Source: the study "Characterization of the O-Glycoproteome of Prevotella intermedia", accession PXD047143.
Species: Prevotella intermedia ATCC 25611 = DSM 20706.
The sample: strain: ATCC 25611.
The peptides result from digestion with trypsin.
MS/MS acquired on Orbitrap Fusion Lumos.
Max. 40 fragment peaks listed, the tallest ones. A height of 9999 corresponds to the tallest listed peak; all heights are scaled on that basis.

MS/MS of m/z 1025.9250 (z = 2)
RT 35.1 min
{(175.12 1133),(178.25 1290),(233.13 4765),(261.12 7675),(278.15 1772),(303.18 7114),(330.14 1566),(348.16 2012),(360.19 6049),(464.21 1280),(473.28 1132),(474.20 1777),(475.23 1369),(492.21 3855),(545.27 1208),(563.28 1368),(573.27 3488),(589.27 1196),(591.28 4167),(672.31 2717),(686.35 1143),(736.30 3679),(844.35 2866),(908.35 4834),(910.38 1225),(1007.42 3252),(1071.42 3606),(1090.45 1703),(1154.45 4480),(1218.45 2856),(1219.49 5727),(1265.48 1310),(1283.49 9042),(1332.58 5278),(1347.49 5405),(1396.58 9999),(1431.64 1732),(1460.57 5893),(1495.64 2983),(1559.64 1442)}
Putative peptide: SGSPYVIEM[Oxidation]YGDM[Oxidation]NGDGAR
Conf.: 0.99
Theoretical neutral mass: 2049.8408 Da
Matched intensity: 85%
Precursor neutral mass: 2049.835 Da
Residues whose order the peaks leave open: S1-S3, P4-Y5, G11-D12, G15-D16, G17-A18
Fragment assignments: 175.12 is y1; 233.13 is internal PY-28; 261.12 is internal PY; 303.18 is y3; 330.14 is internal SPY-18; 348.16 is internal SPY; 360.19 is internal PYV; 464.21 is a5; 473.28 is internal PYVI; 474.20 is b5-18; 475.23 is y5; 492.21 is b5; 563.28 is a6; 573.27 is b6-18; 589.27 is y6; 591.28 is b6; 672.31 is y7-64; 686.35 is b7-18; 736.30 is y7; 844.35 is y9-64; 908.35 is y9; 910.38 is y16^2; 1007.42 is y10-64; 1071.42 is y10; 1154.45 is y11-64; 1218.45 is y11; 1283.49 is y12-64; 1347.49 is y12; 1396.58 is y13-64; 1460.57 is y13; 1495.64 is y14-64; 1559.64 is y14